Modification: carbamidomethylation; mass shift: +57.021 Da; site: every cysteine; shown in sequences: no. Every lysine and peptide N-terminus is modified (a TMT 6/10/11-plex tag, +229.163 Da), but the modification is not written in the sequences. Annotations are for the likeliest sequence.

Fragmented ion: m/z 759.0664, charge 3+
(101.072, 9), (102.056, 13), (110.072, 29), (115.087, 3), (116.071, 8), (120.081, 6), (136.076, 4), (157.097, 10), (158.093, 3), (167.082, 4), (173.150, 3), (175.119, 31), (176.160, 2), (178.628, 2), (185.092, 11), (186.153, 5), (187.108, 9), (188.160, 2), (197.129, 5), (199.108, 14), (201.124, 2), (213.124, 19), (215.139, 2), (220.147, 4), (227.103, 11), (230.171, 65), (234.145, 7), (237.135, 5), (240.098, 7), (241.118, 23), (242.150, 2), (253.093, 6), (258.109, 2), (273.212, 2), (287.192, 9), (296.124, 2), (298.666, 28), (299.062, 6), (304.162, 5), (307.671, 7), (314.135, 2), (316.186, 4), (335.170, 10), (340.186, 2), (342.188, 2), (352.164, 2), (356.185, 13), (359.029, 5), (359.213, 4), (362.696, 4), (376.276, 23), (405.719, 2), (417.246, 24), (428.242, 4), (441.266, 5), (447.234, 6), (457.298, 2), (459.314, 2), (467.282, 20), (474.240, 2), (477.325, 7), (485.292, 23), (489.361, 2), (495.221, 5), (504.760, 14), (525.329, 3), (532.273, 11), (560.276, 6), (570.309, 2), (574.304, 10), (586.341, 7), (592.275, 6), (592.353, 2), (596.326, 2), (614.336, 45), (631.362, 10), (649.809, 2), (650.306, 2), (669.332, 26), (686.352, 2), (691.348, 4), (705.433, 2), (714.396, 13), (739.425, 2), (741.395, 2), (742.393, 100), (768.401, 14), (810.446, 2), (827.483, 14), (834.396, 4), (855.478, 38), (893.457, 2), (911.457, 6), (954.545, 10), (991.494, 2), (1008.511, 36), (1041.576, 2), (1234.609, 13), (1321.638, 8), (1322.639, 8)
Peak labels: 101.072 -> imm Q, 102.056 -> imm E, 110.072 -> imm H, 157.097 -> SP-28 internal, 158.093 -> y1-17, 167.082 -> SP-18 internal, 175.119 -> y1, 185.092 -> SP internal, 187.108 -> VS internal, 199.108 -> PT internal, 213.124 -> PE(me)-28 internal, 227.103 -> PE internal, 230.171 -> tag ion, 237.135 -> VH internal, 240.098 -> EQ-18 internal, 241.118 -> PE(me) internal, 242.150 -> QL internal, 253.093 -> HD internal, 258.109 -> EQ internal, 287.192 -> b1, 296.124 -> SPE-18 internal, 304.162 -> y2, 314.135 -> SPE internal, 335.170 -> y5^2, 340.186 -> PE(me)V internal, 352.164 -> VHD internal, 417.246 -> y3, 457.298 -> a3, 467.282 -> b3-18, 485.292 -> b3, 495.221 -> E(me)VHD internal, 504.760 -> y8^2, 532.273 -> y4, 560.276 -> y9-18^2, 586.341 -> a4, 592.275 -> PE(me)VHD internal, 596.326 -> b4-18, 614.336 -> b4, 669.332 -> y5, 714.396 -> a5, 742.393 -> b5, 768.401 -> y6, 827.483 -> a6, 855.478 -> b6, 911.457 -> y7, 954.545 -> b7, 991.494 -> y8-17, 1008.511 -> y8, 1041.576 -> b8, 1234.609 -> y10, 1321.638 -> y11, 1322.639 -> y11 isotope
Top candidate: GPTEQLVSPEPE(me)VHDIER
Est. probability: 90%
Molecular formula: C96[13C]4H160N25[15N]O34
Theoretical neutral mass: 2274.1695 Da
Error: +3.5 ppm
Explained intensity: 76%
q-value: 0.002
Taxon: Mus musculus
Residues the ladder does not order: P2-T3, P9-E10

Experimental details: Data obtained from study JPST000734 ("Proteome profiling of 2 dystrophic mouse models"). The biological material was derived from Mus musculus. Recorded for this sample: strain: C57BL/6 background; material: tibialis anterior muscle; health: mixed: healthy and Duchenne muscular dystrophy models; multiplexed genotypes: wild type, mdx, mdx52 (3 mice each); fraction: IEF fraction 41. The proteins underwent trypsin digestion. Measured on Q Exactive (HCD).